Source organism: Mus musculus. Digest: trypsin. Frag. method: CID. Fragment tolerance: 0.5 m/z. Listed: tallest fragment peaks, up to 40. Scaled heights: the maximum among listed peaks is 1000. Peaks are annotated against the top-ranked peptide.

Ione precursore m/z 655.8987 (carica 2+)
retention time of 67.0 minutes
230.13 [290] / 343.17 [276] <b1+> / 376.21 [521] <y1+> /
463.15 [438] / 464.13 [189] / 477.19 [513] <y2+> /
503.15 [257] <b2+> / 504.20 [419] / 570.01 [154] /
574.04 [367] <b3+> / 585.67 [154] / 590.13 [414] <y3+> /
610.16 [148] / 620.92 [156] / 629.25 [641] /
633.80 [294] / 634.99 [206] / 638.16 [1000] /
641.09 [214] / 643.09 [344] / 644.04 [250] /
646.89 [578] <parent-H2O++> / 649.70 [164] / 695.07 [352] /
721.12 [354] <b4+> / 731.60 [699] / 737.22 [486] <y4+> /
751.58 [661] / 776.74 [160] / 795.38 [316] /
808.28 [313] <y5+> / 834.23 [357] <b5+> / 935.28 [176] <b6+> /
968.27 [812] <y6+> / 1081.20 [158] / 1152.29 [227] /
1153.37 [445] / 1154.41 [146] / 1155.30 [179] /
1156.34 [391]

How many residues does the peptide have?
7 residues in total.

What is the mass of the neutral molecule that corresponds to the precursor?
1309.783 Da, which is the difference m/z − 1.00728 multiplied by 2.

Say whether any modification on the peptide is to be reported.
Yep: a TMT 6/10/11-plex tag on the N-terminus, carbamidomethylation on C2 and a TMT 6/10/11-plex tag on K7.

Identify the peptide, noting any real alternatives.
1) [+229.1629]-LC[+57.0215]AFITK[+229.1629] [fairly confident, 95%]

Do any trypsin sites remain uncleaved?
Zero.

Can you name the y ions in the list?
y1, y2, y3, y4, y5 and y6.

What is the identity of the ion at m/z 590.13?
That peak, m/z 590.13, is y3+: the last 3 residues (ITK), charge 1+.

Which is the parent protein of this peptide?
Regulating synaptic membrane exocytosis protein 2 (Rims2, Q9EQZ7), residues 703 to 709; number of other genes with the same peptide: 1.